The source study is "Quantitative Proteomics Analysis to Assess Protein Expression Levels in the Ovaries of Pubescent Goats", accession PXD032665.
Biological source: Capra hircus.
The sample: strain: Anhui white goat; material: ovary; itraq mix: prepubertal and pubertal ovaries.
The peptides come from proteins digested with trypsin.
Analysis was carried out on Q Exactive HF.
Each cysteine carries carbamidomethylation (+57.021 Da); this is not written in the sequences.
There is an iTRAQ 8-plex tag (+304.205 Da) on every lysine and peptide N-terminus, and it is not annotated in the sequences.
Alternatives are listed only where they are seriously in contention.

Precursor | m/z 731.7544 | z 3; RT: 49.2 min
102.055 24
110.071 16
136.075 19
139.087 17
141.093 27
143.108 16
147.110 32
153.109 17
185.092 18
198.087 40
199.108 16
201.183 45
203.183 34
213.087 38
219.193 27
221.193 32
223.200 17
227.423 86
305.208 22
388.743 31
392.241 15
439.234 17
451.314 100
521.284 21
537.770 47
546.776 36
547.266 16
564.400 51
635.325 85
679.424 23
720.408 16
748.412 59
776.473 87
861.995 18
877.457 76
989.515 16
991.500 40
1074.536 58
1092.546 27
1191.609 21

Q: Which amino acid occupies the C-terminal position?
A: That is lysine (K).

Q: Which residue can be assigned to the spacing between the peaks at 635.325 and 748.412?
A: The gap amounts to 113.087; the matching residue is leucine or isoleucine (L/I) at residue mass 113.084.

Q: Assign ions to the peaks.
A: {"451.314": "y1", "776.473": "y4", "635.325": "b3", "877.457": "b5", "748.412": "b4", "1074.536": "b7-H2O", "564.400": "y2", "991.500": "b6", "213.087": "internal PD", "388.743": "y4²⁺", "1092.546": "b7", "102.055": "Imm-E", "679.424": "y3", "521.284": "b2", "1191.609": "b8", "185.092": "internal PD-CO", "392.241": "b1"}

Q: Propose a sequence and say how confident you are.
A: SENLENTVIIPDIK
Assignment confidence: confident, 99%
Also possible: none in contention

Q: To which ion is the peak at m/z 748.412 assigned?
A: m/z 748.412 corresponds to b4, i.e. the first 4 residues (SENL), charge 1+.

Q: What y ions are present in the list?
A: y1, y2, y3 and y4.